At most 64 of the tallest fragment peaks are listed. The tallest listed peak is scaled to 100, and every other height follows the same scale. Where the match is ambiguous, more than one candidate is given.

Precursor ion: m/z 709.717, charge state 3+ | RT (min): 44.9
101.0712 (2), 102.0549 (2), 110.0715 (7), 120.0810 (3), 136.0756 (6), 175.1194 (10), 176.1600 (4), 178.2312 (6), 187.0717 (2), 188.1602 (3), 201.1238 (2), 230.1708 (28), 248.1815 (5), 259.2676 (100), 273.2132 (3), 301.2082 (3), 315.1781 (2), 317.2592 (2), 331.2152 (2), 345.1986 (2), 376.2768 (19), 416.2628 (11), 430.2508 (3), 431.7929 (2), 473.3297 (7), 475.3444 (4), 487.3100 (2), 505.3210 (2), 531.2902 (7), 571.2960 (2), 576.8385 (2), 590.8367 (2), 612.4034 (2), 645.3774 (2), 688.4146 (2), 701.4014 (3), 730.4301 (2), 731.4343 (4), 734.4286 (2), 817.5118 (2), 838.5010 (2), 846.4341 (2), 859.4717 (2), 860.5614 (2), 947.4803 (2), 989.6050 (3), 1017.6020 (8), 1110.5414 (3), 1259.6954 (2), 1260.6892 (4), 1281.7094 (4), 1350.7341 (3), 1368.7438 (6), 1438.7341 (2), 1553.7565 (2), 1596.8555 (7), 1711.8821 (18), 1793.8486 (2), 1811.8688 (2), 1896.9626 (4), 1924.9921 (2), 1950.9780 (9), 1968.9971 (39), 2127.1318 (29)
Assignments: 175.1194 y1 +R; 416.2628 y3 +LQ; 531.2902 y4 +D; 846.4341 y7 +SID; 947.4803 y8 +T; 1110.5414 y9 +Y; 301.2082 b1 +(tmt)-A; 430.2508 b2 +E; 1017.6020 b5 +K(tmt)TE; 590.8367 b6^2 +Y; 1281.7094 b7 +T; 1368.7438 b8 +S; 1596.8555 b10 +ID; 1711.8821 b11 +D; 1350.7341 b8-18; 273.2132 a1; 989.6050 a5; 2127.1318 precursor; 101.0712 Imm-Q; 102.0549 Imm-E; 136.0756 Imm-Y; 230.1708 tag ion
Sequences that fit:
1. (tmt)-AEK(tmt)TEYTSIDDLQR - confident
PTMs: a TMT 6/10/11-plex tag on the N-terminus and a TMT 6/10/11-plex tag on K3
Taxon: Bacillus subtilis

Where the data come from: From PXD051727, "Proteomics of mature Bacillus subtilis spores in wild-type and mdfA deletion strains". In terms of species, the sample is from Bacillus subtilis PY79. Experimental condition: strain: PY79; material: mature spores; extract: high pH reversed-phase peptide fraction; fraction: 1. Protein cleavage by trypsin. The mass spectrometer used for acquisition was Orbitrap Fusion.